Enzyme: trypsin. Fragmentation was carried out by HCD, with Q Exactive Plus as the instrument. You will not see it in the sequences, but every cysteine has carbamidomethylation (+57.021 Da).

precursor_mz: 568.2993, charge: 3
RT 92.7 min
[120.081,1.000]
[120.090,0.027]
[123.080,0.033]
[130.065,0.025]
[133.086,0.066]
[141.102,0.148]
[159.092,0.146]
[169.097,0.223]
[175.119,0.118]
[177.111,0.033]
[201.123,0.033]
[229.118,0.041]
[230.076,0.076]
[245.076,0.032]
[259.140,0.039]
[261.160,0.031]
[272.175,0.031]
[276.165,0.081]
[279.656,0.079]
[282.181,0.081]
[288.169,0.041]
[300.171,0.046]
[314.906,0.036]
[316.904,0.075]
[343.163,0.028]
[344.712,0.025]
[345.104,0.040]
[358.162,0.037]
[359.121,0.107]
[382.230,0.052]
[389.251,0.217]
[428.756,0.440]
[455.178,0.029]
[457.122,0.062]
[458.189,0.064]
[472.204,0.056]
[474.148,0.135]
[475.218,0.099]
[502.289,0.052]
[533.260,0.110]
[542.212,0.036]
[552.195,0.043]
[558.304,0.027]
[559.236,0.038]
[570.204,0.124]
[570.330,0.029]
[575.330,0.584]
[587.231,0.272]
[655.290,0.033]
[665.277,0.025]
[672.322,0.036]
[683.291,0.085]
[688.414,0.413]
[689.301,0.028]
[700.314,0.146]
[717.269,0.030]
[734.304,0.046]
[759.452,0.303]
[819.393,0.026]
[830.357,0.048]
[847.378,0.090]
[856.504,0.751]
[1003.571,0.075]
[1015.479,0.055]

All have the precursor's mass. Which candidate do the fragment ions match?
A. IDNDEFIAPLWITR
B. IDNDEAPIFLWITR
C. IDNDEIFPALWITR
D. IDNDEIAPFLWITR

Choice C (IDNDEIFPALWITR). The b and y ions that match come to 16 for A, 12 for B, 19 for C and 15 for D.

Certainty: 99%
Peak assignments:
- immonium F, 120.081
- y7, 856.504
- y4, 575.330
- y7^2+, 428.756
- y5, 688.414
- y6, 759.452
- b5, 587.231
- PA internal, 169.097
- y3, 389.251
- PA-CO internal, 141.102
- immonium W, 159.092
- b6, 700.314
- DNDE internal, 474.148
- b5-NH3, 570.204
- y1, 175.119
- NDE internal, 359.121
- b7, 847.378
- b6-NH3, 683.291
- PAL internal, 282.181
- y2, 276.165
- y4-NH3^2+, 279.656
- DN internal, 230.076
- y8, 1003.571
- b4, 458.189
- NDEI internal, 472.204
- b9, 1015.479
- y8^2+, 502.289
- b7-NH3, 830.357
- LW internal, 300.171
- y4^2+, 288.169
- b2, 229.118
- DND internal, 345.104
- y2-NH3, 259.140
- a5, 559.236
- DEI internal, 358.162
- a6, 672.322
- a2, 201.123
- DE internal, 245.076
- LW-CO internal, 272.175
- IF internal, 261.160
- b3, 343.163
- y4-NH3, 558.304
- a7, 819.393
- y5^2+, 344.712